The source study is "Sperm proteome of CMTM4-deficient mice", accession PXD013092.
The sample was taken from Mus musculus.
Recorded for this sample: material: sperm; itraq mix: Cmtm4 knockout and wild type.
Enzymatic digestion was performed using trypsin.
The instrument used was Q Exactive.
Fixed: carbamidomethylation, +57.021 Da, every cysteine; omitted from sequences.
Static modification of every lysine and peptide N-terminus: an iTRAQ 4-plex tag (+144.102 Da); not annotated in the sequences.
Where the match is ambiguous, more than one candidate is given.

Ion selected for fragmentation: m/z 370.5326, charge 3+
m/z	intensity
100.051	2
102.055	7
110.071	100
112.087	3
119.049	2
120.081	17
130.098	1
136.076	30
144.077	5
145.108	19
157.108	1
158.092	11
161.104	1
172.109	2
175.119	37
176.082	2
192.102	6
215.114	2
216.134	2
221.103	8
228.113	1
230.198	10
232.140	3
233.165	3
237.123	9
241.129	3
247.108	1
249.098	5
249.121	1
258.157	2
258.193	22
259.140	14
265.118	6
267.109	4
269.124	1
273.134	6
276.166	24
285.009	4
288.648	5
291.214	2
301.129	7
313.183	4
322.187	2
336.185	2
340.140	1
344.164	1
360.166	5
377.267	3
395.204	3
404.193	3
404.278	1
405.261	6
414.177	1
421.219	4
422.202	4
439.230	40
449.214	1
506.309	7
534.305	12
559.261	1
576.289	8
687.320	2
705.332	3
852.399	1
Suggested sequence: LFEHYTR 0.99
Elemental formula: C49[13C]3H76N13[15N]O13 | Theoretical neutral mass: 1108.5787 Da | Error: -2.5 ppm | Share of listed intensity explained: 86% | Cleavages seen: 6 of 6 | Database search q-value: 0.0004 | From protein: Cytosol aminopeptidase (Lap3, Q9CPY7) | Taxon: Mus musculus | Neutral mass: 1108.576 Da | Specificity: one end was not made by the enzyme | Order taken from the database: none
Annotation:
100.051	2	unknown
102.055	7	immonium E
110.071	100	immonium H
112.087	3	immonium R-NH3
119.049	2	unknown
120.081	17	immonium F
130.098	1	unknown
136.076	30	immonium Y
144.077	5	unknown
145.108	19	whole tag
157.108	1	y1-H2O
158.092	11	y1-NH3
161.104	1	unknown
172.109	2	unknown
175.119	37	y1
176.082	2	unknown
192.102	6	unknown
215.114	2	unknown
216.134	2	unknown
221.103	8	unknown
228.113	1	unknown
230.198	10	a1
232.140	3	unknown
233.165	3	unknown
237.123	9	int YT-CO
241.129	3	unknown
247.108	1	int YT-H2O
249.098	5	int EH-H2O
249.121	1	unknown
258.157	2	y2-H2O
258.193	22	b1
259.140	14	y2-NH3
265.118	6	int YT
267.109	4	int EH
269.124	1	unknown
273.134	6	int HY-CO
276.166	24	y2
285.009	4	unknown
288.648	5	y4²⁺
291.214	2	unknown
301.129	7	int HY
313.183	4	unknown
322.187	2	unknown
336.185	2	b4²⁺
340.140	1	unknown
344.164	1	y5-H2O²⁺
360.166	5	unknown
377.267	3	a2
395.204	3	unknown
404.193	3	unknown
404.278	1	unknown
405.261	6	b2
414.177	1	int FEH
421.219	4	y3-H2O
422.202	4	y3-NH3
439.230	40	y3
449.214	1	unknown
506.309	7	a3
534.305	12	b3
559.261	1	y4-NH3
576.289	8	y4
687.320	2	y5-H2O
705.332	3	y5
852.399	1	y6